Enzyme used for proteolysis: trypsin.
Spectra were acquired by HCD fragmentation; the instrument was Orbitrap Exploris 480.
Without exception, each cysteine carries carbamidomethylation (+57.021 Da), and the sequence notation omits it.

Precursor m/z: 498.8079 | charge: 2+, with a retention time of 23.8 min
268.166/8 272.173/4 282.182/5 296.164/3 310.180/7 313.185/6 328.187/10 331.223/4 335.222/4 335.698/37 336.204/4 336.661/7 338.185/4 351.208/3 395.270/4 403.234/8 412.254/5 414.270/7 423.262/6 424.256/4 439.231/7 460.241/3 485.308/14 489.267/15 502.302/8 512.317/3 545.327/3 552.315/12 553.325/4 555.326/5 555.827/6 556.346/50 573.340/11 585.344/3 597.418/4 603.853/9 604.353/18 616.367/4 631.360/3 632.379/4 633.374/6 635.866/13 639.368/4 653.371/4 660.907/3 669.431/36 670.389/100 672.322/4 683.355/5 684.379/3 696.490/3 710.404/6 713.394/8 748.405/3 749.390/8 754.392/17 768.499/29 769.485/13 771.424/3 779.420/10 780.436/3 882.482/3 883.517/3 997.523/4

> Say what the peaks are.
y(4) = 414.270 | y(5) = 485.308 | y(6) = 556.346 | y(7) = 669.431 | y(7)^2+ = 335.222 | y(8) = 768.499 | b(3) = 328.187 | b(3)-H2O = 310.180 | b(4)-H2O = 423.262 | int. GLP = 268.166 | int. IAAG = 313.185

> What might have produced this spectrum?
EVVIAAGLPK, probability 99%

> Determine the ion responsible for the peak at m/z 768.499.
The peak at m/z 768.499 is the ion y(8), which here means the last 8 residues (VIAAGLPK), charge 1+.

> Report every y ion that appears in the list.
y4, y5, y6, y7 and y8.

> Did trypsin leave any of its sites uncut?
No missed cleavages.

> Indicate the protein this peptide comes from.
Fatty oxidation complex, beta subunit (MXAN_5372, Q1D1F1), residues 76 to 85.